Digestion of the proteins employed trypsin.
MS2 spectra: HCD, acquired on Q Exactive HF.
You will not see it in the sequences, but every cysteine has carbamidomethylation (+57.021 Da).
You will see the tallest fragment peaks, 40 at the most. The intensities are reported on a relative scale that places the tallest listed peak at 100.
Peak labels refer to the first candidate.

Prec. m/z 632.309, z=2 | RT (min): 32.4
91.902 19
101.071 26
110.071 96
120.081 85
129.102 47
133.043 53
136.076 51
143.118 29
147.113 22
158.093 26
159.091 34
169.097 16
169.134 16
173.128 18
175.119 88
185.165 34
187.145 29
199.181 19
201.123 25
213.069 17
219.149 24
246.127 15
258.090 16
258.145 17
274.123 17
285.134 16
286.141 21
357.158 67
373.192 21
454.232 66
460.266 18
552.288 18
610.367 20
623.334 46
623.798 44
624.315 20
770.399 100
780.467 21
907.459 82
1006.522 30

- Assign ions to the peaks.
  110.071 imm(H); 120.081 imm(F); 133.043 a1; 136.076 imm(Y); 158.093 y1-17; 159.091 imm(W); 175.119 y1; 258.090 b2; 285.134 HF internal; 357.158 b3; 454.232 y6^2; 460.266 y3; 552.288 y8^2; 623.334 y4; 623.798 precursor-17^2; 770.399 y5; 907.459 y6; 1006.522 y7

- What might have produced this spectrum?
  CPVHFYWVR
Confidence in the match: 0.99

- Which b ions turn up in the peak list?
  b2 and b3.

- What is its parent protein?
  Large ribosomal subunit protein mL65 (MRPS30, Q9NP92), residues 204 to 212.

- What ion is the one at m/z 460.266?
  mz=460.266; ion=y3; description=the last 3 residues (WVR), charge 1+

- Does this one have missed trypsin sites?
  None were missed.